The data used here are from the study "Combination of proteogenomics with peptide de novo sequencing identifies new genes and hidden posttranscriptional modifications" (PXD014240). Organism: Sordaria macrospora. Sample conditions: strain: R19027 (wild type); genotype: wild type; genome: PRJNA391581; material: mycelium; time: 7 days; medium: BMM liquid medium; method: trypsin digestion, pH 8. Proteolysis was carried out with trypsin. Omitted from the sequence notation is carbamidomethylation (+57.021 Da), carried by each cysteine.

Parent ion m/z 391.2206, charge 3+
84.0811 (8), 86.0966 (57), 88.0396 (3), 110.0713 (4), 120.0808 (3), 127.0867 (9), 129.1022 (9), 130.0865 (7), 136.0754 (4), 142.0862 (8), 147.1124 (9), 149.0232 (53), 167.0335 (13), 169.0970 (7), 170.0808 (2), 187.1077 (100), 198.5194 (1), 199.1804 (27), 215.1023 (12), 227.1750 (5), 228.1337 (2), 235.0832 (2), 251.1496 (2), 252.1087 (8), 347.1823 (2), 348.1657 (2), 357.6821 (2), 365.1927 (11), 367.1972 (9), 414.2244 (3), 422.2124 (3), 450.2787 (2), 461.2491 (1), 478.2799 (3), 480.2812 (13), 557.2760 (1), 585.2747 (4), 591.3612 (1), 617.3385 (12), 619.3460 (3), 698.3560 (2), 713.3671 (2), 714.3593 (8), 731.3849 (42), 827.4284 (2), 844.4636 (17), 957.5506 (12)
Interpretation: DVLINHLGYK
Assignment confidence: high
Next best: none
Calculated monoisotopic mass: 1170.6397 Da | Precursor error: +0.2 ppm | Explained intensity: 77% | Cleavages seen: 7 of 9 | Termini: one end was not made by the enzyme
Marked peaks:
84.0811: Imm-K-NH3
86.0966: Imm-L/I
88.0396: a(1)
110.0713: Imm-H
129.1022: y(1)-H2O
130.0865: y(1)-NH3
136.0754: Imm-Y
147.1124: y(1)
187.1077: a(2)
199.1804: int(LI-CO)
215.1023: b(2)
227.1750: int(LI)
228.1337: int(IN)
251.1496: int(HL)
252.1087: int(NH)
357.6821: y(6)-NH3++
365.1927: int(INH)
367.1972: y(3)
414.2244: y(7)-NH3++
422.2124: int(NHLG)
478.2799: int(LINH)
480.2812: y(4)
617.3385: y(5)
714.3593: y(6)-NH3
731.3849: y(6)
844.4636: y(7)
957.5506: y(8)